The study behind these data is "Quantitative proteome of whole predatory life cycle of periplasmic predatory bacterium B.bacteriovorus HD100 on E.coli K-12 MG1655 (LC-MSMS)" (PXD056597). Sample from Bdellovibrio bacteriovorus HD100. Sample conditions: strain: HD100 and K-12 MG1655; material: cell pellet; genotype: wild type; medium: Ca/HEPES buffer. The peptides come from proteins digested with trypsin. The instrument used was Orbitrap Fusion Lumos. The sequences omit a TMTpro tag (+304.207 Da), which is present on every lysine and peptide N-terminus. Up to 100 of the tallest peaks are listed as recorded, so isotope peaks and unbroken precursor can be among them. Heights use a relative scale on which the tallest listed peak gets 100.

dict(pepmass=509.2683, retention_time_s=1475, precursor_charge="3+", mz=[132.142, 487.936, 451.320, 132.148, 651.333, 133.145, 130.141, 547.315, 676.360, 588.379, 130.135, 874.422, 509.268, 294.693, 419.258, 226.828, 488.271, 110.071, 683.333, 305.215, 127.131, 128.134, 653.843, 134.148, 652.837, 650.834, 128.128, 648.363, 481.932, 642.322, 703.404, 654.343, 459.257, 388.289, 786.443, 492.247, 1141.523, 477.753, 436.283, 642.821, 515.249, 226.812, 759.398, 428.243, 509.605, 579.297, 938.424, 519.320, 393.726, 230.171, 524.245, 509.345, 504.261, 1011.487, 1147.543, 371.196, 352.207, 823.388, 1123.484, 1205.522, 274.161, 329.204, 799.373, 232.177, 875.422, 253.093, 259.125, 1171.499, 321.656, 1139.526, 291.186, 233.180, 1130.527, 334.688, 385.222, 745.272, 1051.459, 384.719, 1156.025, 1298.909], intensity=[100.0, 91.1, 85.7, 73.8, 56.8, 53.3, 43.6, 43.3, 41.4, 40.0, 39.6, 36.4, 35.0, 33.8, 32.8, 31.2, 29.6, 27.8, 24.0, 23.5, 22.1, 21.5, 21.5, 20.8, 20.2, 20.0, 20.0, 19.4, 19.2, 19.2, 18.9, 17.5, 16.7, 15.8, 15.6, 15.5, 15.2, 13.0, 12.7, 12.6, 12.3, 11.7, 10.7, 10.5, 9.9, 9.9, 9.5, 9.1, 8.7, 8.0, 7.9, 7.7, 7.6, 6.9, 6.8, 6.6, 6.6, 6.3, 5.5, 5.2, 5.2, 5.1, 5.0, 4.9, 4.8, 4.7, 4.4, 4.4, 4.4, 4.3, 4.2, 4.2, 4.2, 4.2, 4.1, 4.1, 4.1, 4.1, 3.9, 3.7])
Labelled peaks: 451.32 -> y1; 588.38 -> y2; 294.69 -> y2^2+; 703.40 -> y3; 352.21 -> y3^2+; 419.26 -> b1; 547.32 -> b2; 676.36 -> b3; 823.39 -> b4; 938.42 -> b5; 786.44 -> y4-CH4SO; 759.40 -> b4-CH4SO; 874.42 -> b5-CH4SO; 1011.49 -> b6-CH4SO; 519.32 -> a2; 648.36 -> a3; 487.94 -> precursor-CH4SO^3+; 509.27 -> precursor^3+; 110.07 -> imm(H); 305.22 -> whole tag; 127.13 -> tag reporter; 128.13 -> tag reporter; 128.13 -> tag reporter; 130.14 -> tag reporter; 130.14 -> tag reporter; 132.14 -> tag reporter; 132.15 -> tag reporter; 133.15 -> tag reporter; 134.15 -> tag reporter; 488.27 -> precursor-CH4SO^3+ M+1; 509.61 -> precursor^3+ M+1; 875.42 -> b5-CH4SO M+1
Matches:
1. NQEM(ox)DHK (99%)
Modified residues: oxidation on M4; Formula: C51[13C]14H106N14[15N]4O21S; Calculated mass: 1524.7852 Da; Precursor mass error: -1.4 ppm; Explained intensity: 66%; Backbone bonds with an ion: 6 of 6; Precursor neutral mass: 1524.783 Da; Residues the ladder does not order: none